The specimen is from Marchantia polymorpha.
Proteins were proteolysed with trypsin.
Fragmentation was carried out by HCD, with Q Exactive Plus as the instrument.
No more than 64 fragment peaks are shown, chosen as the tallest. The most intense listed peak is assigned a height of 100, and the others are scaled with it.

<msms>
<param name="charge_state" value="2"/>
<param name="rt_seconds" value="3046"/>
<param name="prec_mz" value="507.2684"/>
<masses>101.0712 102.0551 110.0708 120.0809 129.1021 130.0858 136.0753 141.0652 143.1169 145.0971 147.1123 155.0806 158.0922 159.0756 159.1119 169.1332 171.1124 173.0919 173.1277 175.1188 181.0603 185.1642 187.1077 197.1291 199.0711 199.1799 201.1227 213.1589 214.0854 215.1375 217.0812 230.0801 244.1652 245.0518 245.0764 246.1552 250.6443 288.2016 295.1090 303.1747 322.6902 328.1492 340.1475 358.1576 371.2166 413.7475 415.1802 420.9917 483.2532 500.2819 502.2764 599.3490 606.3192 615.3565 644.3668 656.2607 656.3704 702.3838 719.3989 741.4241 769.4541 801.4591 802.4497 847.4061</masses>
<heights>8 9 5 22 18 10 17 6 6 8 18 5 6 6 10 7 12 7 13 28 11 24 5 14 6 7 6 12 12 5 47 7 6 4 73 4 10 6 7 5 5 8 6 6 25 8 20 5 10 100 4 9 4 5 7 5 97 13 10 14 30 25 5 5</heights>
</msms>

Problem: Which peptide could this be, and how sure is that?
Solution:
- DEIGVPVER - very strong, 99%

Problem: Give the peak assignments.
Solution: 175.1188 = y1 | 500.2819 = y4 | 250.6443 = y4++ | 599.3490 = y5 | 656.3704 = y6 | 769.4541 = y7 | 245.0764 = b2 | 358.1576 = b3 | 415.1802 = b4 | 158.0922 = y1-NH3 | 483.2532 = y4-NH3 | 340.1475 = b3-H2O | 217.0812 = a2 | 143.1169 = internal-IG-CO | 169.1332 = internal-VP-CO | 171.1124 = internal-IG | 197.1291 = internal-VP | 102.0551 = imm. E

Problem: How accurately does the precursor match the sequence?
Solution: We calculate m/z 507.2667, so the error is +3.3 ppm.

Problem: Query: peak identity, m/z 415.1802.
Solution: The ion b4 gives the peak at m/z 415.1802; it corresponds to the first 4 residues (DEIG), charge 1+.

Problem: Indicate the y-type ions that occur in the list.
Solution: y1, y4, y5, y6 and y7.